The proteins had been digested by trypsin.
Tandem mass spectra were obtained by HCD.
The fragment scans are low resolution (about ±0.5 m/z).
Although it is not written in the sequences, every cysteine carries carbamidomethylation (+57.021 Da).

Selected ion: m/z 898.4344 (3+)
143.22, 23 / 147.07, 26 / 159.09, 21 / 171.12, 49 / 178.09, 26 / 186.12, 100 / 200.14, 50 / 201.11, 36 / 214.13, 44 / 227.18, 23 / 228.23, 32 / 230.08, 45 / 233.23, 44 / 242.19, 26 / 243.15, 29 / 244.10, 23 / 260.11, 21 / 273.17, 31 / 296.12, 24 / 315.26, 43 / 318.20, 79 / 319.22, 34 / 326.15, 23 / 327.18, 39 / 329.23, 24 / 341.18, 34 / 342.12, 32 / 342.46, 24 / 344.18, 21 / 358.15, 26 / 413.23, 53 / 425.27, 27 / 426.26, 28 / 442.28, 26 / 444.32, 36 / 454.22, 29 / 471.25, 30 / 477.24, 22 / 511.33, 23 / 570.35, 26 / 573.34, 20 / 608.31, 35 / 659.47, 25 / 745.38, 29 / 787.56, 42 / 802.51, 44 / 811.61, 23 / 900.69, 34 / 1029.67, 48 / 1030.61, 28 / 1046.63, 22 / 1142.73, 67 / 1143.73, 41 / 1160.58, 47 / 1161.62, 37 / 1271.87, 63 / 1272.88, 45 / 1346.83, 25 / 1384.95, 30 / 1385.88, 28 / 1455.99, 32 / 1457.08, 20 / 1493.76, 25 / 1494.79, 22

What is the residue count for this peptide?
25 amino acid residues.

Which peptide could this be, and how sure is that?
  GLFLQDNIVAEFSVDENGHMSATAK 0.99

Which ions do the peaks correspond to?
143.22 a2+
147.07 y1+
171.12 b2+
200.14 y2-H2O+
318.20 b3+
319.22 y3+
413.23 b4-H2O+
477.24 y5+
608.31 y6+
745.38 y7+
802.51 y8+
1160.58 y11+
1161.62 y11+ isotope
1493.76 y14+
1494.79 y14+ isotope

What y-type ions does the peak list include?
y1, y3, y5, y6, y7, y8, y11 and y14.

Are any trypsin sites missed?
Missed sites: 0.

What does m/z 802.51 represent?
The peak at m/z 802.51 is y8+: the last 8 residues (GHMSATAK), charge 1+.